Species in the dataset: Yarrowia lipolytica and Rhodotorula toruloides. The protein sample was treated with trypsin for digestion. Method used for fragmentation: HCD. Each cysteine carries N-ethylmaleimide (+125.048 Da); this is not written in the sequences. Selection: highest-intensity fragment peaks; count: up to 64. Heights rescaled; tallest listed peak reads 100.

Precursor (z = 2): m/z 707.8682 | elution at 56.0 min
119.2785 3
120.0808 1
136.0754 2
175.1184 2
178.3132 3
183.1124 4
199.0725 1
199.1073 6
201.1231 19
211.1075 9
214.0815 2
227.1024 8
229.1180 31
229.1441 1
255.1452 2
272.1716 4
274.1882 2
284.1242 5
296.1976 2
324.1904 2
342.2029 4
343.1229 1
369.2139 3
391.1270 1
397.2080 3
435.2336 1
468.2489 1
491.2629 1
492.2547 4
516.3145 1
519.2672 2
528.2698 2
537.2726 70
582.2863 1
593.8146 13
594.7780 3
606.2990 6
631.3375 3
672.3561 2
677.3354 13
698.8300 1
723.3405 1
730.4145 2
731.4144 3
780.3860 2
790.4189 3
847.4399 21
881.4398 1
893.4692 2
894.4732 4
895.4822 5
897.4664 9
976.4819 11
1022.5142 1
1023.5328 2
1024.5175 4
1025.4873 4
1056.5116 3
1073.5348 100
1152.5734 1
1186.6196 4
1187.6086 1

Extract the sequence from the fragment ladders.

Given a precursor m/z of 707.8682 and a charge of 2+, the neutral mass equals 1413.722 Da.

y series, read from the C-terminus, beginning at water plus a proton (19.018):
y1 175.1184: +156.1006 = R
y2 272.1716: +97.0532 = P
y3 435.2336: +163.0620 = Y
y4 492.2547: +57.0211 = G
y5 606.2990: +114.0443 = N
y6 677.3354: +71.0364 = A
y7 790.4189: +113.0835 = L/I
y8 847.4399: +57.0210 = G
y9 976.4819: +129.0420 = E
y10 1073.5348: +97.0529 = P
y11 1186.6196: +113.0848 = L/I
MH+ - last y ion: 228.11 = possibly D + L/I, or E + V, or M + P (order not shown)

Take a proton (1.007) as the start and read the b series from the N-terminus:
b2 229.1180: +228.1107 = possibly D + L/I, or E + V, or M + P (order not shown)
b3 342.2029: +113.0849 = L/I

That gives <gap 228.1107>LPEGLANGYPR; these steps do not settle the rest. L = Leu or Ile.

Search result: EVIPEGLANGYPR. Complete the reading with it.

EV weighs 228.111, for the gap of 228.1107.
Whole peptide: calculated 1413.725 Da, measured 1413.722.

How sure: very strong
Peak assignments: 136.08: Y immonium; 175.12: y1; 199.11: internal-PE-CO; 201.12: a2; 211.11: b2-H2O; 227.10: internal-PE; 229.12: b2; 255.15: y2-NH3; 272.17: y2; 284.12: internal-PEG; 324.19: b3-H2O; 342.20: b3; 397.21: internal-IPEG; 435.23: y3; 492.25: y4; 528.27: y10-H2O(2+); 537.27: y10(2+); 582.29: internal-PEGLAN; 593.81: y11(2+); 606.30: y5; 677.34: y6; 790.42: y7; 847.44: y8; 976.48: y9; 1056.51: y10-NH3; 1073.53: y10; 1186.62: y11